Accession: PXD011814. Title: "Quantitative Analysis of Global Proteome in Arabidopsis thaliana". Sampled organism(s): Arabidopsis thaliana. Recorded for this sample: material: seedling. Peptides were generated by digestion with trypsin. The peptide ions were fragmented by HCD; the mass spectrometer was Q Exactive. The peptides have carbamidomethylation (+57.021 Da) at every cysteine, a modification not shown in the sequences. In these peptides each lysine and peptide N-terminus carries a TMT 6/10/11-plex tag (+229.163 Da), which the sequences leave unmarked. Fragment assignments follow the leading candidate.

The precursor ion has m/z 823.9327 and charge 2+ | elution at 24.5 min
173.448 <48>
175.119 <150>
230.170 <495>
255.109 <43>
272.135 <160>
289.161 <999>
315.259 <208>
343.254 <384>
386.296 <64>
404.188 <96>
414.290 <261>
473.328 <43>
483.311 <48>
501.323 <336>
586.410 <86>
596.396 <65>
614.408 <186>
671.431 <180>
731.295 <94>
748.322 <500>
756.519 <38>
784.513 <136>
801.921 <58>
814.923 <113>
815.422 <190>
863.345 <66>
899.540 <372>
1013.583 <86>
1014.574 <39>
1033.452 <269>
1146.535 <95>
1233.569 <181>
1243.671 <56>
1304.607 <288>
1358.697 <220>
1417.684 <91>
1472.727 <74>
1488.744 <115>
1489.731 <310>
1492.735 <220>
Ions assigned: 175.119 [y1]; 230.170 [cleaved tag]; 272.135 [y2-NH3]; 289.161 [y2]; 315.259 [a1]; 343.254 [b1]; 386.296 [a2]; 404.188 [y3]; 414.290 [b2]; 473.328 [a3]; 483.311 [b3-H2O]; 501.323 [b3]; 586.410 [a4]; 596.396 [b4-H2O]; 614.408 [b4]; 671.431 [b5]; 731.295 [y6-NH3]; 748.322 [y6]; 756.519 [a6]; 784.513 [b6]; 814.923 [prec-H2O 2+]; 815.422 [prec-NH3 2+]; 863.345 [y7]; 899.540 [b7]; 1013.583 [b8]; 1033.452 [y9]; 1146.535 [y10]; 1233.569 [y11]; 1243.671 [b10]; 1304.607 [y12]; 1358.697 [b11]
Peptide: LASIGLDNTEDNR
Match confidence: 99%
Modified residues: only the fixed ones | Formula: C65[13C]4H116N19[15N]O26 | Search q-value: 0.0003